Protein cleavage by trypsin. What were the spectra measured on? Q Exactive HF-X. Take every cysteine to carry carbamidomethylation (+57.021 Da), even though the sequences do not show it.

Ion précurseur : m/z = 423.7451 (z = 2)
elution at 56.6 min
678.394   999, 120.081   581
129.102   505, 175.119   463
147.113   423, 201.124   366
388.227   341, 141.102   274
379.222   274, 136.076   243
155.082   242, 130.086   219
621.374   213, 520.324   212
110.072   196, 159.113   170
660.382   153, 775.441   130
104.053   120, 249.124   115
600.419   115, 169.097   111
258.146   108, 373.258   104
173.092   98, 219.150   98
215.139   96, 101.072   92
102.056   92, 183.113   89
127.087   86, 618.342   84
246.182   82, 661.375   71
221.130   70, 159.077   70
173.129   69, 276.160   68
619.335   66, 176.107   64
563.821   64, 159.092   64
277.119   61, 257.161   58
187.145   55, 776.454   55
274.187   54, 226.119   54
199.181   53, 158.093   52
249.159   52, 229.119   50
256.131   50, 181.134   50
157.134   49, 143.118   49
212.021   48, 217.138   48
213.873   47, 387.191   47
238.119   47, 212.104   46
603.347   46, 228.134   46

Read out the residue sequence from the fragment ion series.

Precursor record: m/z 423.7451 | charge 2+ | neutral mass 845.476 Da.

In the y series, reading runs from the C-terminus and begins at water plus a proton (19.018):
y1 175.119: +156.101 = R
y2 274.187: +99.068 = V
y3 373.258: +99.071 = V
y4 520.324: +147.066 = F
y5 621.374: +101.050 = T
y6 678.394: +57.020 = G
y7 775.441: +97.047 = P
From: last y ion; to: whole peptide (MH+); difference: 71.04 = A

From a start of one proton (1.007), the b ions read from the N-terminal end:
b2 169.097: +168.090 = a gap, perhaps A + P
b3 226.119: +57.022 = G

So the match is APGTFVVR, and its mass works out to 845.476 Da.

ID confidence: near certain
Assigned peaks: imm F at 120.081, internal-PG-CO at 127.087, a2 at 141.102, internal-PG at 155.082, y1-NH3 at 158.093, internal-GT at 159.077, b2 at 169.097, y1 at 175.119, internal-TF-CO at 221.130, b3 at 226.119, internal-PGT-H2O at 238.119, internal-TF at 249.124, internal-PGT at 256.131, y2-NH3 at 257.161, y2 at 274.187, y3 at 373.258, y7-H2O++ at 379.222, y7++ at 388.227, y4 at 520.324, y5 at 621.374, y6-H2O at 660.382, y6 at 678.394, y7 at 775.441